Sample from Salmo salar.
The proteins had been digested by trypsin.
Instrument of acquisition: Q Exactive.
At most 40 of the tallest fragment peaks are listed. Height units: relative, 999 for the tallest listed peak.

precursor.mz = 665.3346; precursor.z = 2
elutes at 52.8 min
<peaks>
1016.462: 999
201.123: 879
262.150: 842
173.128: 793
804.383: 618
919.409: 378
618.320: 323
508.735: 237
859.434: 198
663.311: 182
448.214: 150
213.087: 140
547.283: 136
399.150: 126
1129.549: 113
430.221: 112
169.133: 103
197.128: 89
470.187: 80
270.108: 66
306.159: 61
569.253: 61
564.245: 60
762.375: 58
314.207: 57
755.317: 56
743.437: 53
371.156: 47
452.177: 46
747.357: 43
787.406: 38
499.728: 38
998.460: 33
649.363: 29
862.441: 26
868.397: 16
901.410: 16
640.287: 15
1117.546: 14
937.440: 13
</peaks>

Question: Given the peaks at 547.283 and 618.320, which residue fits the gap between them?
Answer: Taking the difference yields 71.037, in agreement with alanine (A), residue mass 71.037.

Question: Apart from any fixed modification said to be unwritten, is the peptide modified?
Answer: None to report.

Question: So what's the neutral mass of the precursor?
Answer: Multiplying (m/z − 1.00728) by 2 gives a neutral mass of 1328.655 Da.

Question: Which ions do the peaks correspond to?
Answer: y2 262.150 | y4 448.214 | y5 547.283 | y6 618.320 | y7 747.357 | y8 804.383 | y9 919.409 | y10 1016.462 | y10²⁺ 508.735 | y11 1129.549 | b2 201.123 | b3 314.207 | y10-H2O 998.460 | y10-H2O²⁺ 499.728 | a2 173.128 | internal-PD 213.087 | internal-PDG 270.108 | internal-PDGE 399.150 | internal-PDGEA 470.187 | internal-PDGEAV 569.253

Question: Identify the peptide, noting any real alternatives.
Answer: TVLPDGEAVADSR
Reliability: 99%